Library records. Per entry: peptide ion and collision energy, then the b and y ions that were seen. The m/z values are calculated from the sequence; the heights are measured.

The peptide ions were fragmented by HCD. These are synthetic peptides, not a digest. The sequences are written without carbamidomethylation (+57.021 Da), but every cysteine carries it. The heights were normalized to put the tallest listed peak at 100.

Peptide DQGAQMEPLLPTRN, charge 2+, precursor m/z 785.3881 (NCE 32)
133.06	12	y1
244.09	29	b2
289.16	2	y2
301.11	39	b3
372.15	16	b4
390.21	2	y3
405.75	1	y7^2
487.26	100	y4
500.21	8	b5
600.35	14	y5
631.25	6	b6
713.43	3	y6
760.29	4	b7
810.48	93	y7
857.35	1	b8
939.53	25	y8
970.43	2	b9
1070.57	25	y9
1083.51	1	b10
1198.62	14	y10
1269.66	2	y11
1326.68	7	y12

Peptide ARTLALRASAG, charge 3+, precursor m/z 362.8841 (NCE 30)
147.08	13	y2
228.15	11	b2
329.19	23	b3
391.75	38	b7^2
427.27	20	b8^2
442.28	26	b4
461.25	19	y5
470.79	100	b9^2
506.31	22	b10^2
513.31	22	b5
574.33	27	y6
645.37	14	y7
940.57	4	b9

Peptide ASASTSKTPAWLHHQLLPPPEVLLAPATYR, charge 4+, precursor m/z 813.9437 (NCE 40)
159.08	6	b2
175.12	25	y1
230.11	3	b3
304.16	11	y5^2
317.15	4	b4
338.18	4	y2
396.22	3	y7^2
439.23	5	y3
510.27	11	y4
535.27	9	b15^3
572.97	7	b16^3
601.31	5	b12^2
607.32	100	y5
610.66	10	b17^3
643.01	6	b18^3
663.87	4	y12^2
669.84	3	b13^2
678.36	57	y6
712.40	3	y13^2
734.37	11	b8
738.37	8	b14^2
791.44	51	y7
802.40	23	b15^2
831.42	2	b9
858.94	27	b16^2
904.53	17	y8
915.49	36	b17^2
964.01	5	b18^2
972.53	3	b28^3
1003.59	6	y9
1012.54	3	b19^2
1125.59	5	b21^2
1229.69	9	y11
1326.74	3	y12
1338.68	5	b13
1716.88	3	b16
1829.97	7	b17

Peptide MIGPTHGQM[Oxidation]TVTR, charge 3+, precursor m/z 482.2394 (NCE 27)
175.12	3	y1
245.13	7	b2
375.24	1	y3
473.23	14	y8^2
523.76	3	y9^2
572.28	9	y10^2
600.79	100	y11^2
657.34	23	y12^2
751.38	2	y6
808.40	8	y7

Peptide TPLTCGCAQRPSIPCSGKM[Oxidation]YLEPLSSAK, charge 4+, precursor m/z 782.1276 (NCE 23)
147.11	19	y1
199.11	37	b2
312.19	44	b3
392.21	7	y4
413.24	23	b4
573.26	17	b10^2
573.27	17	b5
577.79	7	y10^2
602.35	29	y6
641.84	7	y11^2
670.35	4	y12^2
706.99	8	b19^3
721.85	31	b13^2
731.39	21	y7
761.34	12	b20^3
779.40	8	y21^3
799.04	6	b21^3
842.05	10	b22^3
842.41	25	y15^2
844.48	16	y8
850.39	6	b15^2
851.75	35	y23^3
874.40	5	b23^3
905.09	77	y24^3
922.42	10	b17^2
938.77	100	y25^3
976.47	91	y26^3
986.46	10	b18^2
990.99	11	y18^2
993.80	5	b27^3
1007.54	22	y9
1008.82	6	y27^3
1154.58	18	y10

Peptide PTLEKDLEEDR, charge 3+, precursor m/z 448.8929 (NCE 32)
175.12	51	y1
199.11	23	b2
290.15	42	y2
312.19	4	b3
331.16	2	y5^2
342.68	11	b6^2
399.22	2	b7^2
419.19	48	y3
441.23	10	b4
452.72	35	y7^2
517.24	19	y8^2
548.23	73	y4
573.79	31	y9^2
624.31	50	y10^2
661.32	72	y5
684.36	5	b6
776.34	100	y6
904.44	51	y7
1033.48	47	y8

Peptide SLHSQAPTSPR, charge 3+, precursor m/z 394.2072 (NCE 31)
136.59	1	y2^2
175.12	12	y1
180.11	1	y3^2
201.12	2	b2
272.17	16	y2
277.14	5	b5^2
279.16	50	y5^2
312.66	2	b6^2
314.67	1	y6^2
338.18	19	b3
359.20	33	y3
361.19	2	b7^2
425.21	11	b4
460.25	73	y4
490.75	1	y9^2
553.27	28	b5
557.30	100	y5
624.31	24	b6
628.34	3	y6
721.36	1	b7